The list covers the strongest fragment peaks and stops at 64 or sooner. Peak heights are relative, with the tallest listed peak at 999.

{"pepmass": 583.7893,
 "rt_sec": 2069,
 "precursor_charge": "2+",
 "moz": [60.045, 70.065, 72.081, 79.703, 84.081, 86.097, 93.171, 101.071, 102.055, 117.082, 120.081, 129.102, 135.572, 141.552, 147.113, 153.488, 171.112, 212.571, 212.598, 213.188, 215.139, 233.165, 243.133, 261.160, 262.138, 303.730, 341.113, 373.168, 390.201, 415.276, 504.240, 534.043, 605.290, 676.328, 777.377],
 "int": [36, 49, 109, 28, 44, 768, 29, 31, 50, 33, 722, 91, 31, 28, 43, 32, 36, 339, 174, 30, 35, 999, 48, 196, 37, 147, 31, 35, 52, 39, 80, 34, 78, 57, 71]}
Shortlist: {"FIETATNQDK": "firm, 99%"}
Modified residues: none | Molecular formula: C50H79N13O19 | Monoisotopic mass: 1165.5615 Da | Precursor error: +2.2 ppm | Measured neutral mass: 1165.564 Da | Residues whose order the peaks leave open: F1-I2
Fragment annotation: 84.081 (imm. K-NH3), 86.097 (imm. L/I), 101.071 (imm. Q), 102.055 (imm. E), 120.081 (imm. F), 129.102 (y1-H2O), 147.113 (y1), 215.139 (internal IE-CO), 233.165 (a2), 243.133 (internal IE), 261.160 (b2), 262.138 (y2), 373.168 (y3-NH3), 390.201 (b3), 504.240 (y4), 605.290 (y5), 676.328 (y6), 777.377 (b7)

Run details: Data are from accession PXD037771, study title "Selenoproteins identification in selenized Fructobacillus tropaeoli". The sample is from Fructobacillus tropaeoli. Experimental condition: strain: CRL 2034; material: cell-free extract; medium: MRSf; time: 24 h growth; extract: size-exclusion chromatography selenium peak fraction, trypsin digest. Digestion of the proteins employed trypsin. The peptide ions were fragmented by HCD; the mass spectrometer was Q Exactive HF.